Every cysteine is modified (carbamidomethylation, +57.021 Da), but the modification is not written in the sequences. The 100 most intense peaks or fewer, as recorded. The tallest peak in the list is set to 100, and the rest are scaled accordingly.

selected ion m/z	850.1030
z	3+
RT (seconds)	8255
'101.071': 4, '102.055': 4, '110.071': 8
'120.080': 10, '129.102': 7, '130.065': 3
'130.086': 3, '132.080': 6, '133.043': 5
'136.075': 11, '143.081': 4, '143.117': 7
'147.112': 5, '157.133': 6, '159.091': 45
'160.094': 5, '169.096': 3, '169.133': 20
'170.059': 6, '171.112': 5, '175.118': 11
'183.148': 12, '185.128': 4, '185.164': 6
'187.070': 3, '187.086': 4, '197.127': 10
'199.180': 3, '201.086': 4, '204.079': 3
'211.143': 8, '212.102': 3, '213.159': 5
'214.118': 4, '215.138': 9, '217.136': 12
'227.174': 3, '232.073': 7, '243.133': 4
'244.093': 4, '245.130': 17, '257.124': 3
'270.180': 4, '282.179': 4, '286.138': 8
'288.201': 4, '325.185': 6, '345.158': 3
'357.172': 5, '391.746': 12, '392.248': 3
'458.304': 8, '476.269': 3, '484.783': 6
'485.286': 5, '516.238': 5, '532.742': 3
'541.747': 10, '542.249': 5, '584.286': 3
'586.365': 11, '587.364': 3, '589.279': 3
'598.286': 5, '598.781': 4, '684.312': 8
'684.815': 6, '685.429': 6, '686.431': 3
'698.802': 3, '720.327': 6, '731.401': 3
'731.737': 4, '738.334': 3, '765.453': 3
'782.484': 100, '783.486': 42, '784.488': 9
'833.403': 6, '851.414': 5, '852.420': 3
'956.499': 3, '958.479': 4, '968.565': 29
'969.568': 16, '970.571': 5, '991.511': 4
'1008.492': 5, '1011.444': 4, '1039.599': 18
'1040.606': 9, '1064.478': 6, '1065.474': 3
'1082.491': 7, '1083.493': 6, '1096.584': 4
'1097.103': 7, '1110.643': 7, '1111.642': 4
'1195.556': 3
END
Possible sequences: {"EIEQHTICALGDAAAWPVQGLIR": "firm, 99%"}
Mods: only the fixed ones; Monoisotopic mass: 2547.2904 Da; Bonds covered: 15 of 22; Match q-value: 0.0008; Neutral mass: 2547.287 Da; Residues whose order the peaks leave open: E1-I2, E3-T6, I7-C8, G11-D12, G20-L21
Peak identities: 101.071 imm. Q; 102.055 a1; 110.071 imm. H; 133.043 imm. C(cam); 143.081 int AA; 143.117 int LG-CO; 157.133 int AL-CO; 159.091 imm. W; 160.094 imm. W+i; 169.133 int PV-CO; 171.112 int LG; 175.118 y1; 185.128 int AL; 187.070 int DA; 197.127 int PV; 199.180 int LI-CO; 204.079 int CA-CO; 214.118 int AAA; 215.138 a2; 227.174 int LI; 232.073 int CA; 243.133 b2; 244.093 int GDA; 286.138 int LGD; 288.201 y2; 325.185 int PVQ; 345.158 int ICA; 357.172 int ALGD; 391.746 y7²⁺; 392.248 y7²⁺+i; 458.304 y4; 476.269 y8-NH3²⁺; 484.783 y8²⁺; 485.286 y8²⁺+i; 532.742 b9-H2O²⁺; 541.747 b9²⁺; 542.249 b9²⁺+i; 586.365 y5; 587.364 y5+i; 589.279 b10-H2O²⁺; 598.286 b10²⁺; 684.312 b12²⁺; 684.815 b12²⁺+i; 685.429 y6; 686.431 y6+i; 720.327 b6-H2O; 738.334 b6; 765.453 y7-NH3; 782.484 y7; 783.486 y7+i; 784.488 y7+2i; 833.403 b7-H2O; 968.565 y8; 969.568 y8+i; 970.571 y8+2i; 1011.444 b8; 1039.599 y9; 1040.606 y9+i; 1064.478 b9-H2O; 1065.474 b9-H2O+i; 1082.491 b9; 1083.493 b9+i; 1110.643 y10; 1111.642 y10+i; 1195.556 b10

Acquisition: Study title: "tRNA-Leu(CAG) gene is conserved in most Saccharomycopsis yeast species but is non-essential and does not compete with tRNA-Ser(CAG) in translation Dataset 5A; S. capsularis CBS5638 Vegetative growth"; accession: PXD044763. Species of origin: Saccharomycopsis capsularis. The sample: strain: CBS5638; material: cells; time: 3 days (vegetative growth); medium: YPD agar. Protease for the digest: trypsin. Peptides were fragmented with HCD and the spectra were recorded on Q Exactive.